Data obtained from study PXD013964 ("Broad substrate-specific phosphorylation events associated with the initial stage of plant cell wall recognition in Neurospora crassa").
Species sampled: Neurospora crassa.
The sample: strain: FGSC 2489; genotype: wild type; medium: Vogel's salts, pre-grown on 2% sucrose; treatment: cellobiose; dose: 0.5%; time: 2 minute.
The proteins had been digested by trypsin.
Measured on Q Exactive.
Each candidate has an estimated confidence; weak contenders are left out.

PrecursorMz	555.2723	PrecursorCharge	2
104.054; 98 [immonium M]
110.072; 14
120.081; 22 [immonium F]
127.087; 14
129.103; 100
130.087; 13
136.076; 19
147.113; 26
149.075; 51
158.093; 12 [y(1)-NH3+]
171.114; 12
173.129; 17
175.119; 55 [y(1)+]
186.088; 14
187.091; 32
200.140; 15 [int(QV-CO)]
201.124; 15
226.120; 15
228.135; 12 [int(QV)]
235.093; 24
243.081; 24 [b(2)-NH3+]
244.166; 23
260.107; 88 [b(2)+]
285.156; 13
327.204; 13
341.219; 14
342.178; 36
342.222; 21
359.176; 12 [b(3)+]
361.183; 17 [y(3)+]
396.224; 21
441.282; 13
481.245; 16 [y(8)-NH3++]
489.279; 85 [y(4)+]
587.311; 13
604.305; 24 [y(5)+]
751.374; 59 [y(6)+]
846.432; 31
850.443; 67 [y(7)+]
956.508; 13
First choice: MQVFDKGER, 99%
Modifications: none | Chemical formula: C47H76N14O15S | Matched intensity: 51% | Backbone bonds with an ion: 6 of 8 | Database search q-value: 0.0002 | Protein match: Large ribosomal subunit protein mL38 (mrpl35, Q7RXV8) | Position in protein: 263-271 | Measured neutral mass: 1108.530 Da | Order taken from the database: M1-Q2, G7-E8